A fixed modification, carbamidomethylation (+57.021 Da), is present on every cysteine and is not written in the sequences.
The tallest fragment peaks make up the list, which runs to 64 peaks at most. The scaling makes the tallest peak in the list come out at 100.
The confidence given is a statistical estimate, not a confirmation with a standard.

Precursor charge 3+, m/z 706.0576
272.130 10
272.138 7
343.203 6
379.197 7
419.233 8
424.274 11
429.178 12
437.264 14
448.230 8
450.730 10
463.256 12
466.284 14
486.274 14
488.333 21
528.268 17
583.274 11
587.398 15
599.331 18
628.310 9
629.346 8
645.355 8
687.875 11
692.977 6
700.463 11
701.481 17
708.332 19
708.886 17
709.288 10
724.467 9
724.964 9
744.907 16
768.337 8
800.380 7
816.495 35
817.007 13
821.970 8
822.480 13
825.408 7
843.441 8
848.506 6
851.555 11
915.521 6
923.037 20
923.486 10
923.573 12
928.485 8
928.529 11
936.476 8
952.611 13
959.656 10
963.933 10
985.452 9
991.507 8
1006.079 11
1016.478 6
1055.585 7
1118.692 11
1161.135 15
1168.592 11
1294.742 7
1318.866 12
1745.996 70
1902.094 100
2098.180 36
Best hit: DVGVDNAGAKAGLTFLVDLIK, probability 90%
Elemental formula: C95H158N24O30
Calculated mass: 2115.1576 Da
Cleavages seen: 8 of 20
Protein: Maltose/maltodextrin-binding periplasmic protein (malE, P0AEX9)
Residues: 206-226
Species: Escherichia coli
Peak annotations: 272.130: b3, 343.203: internal AGLT, 419.233: internal GLTF, 424.274: y7++, 466.284: y8-NH3++, 528.268: b12++, 700.463: y6, 923.037: y18++, 1118.692: y10, 1168.592: b13, 1745.996: y17, 1902.094: y19

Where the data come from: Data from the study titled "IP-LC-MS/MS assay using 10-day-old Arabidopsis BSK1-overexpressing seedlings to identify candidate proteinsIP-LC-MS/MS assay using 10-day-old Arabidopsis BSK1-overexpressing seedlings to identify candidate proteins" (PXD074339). The sample under study is from Arabidopsis thaliana. Sample details: material: seedlings; time: 10 days; extract: anti-GFP immunoprecipitation. Digestion protease: trypsin. How were the spectra acquired? On timsTOF Pro, using CID.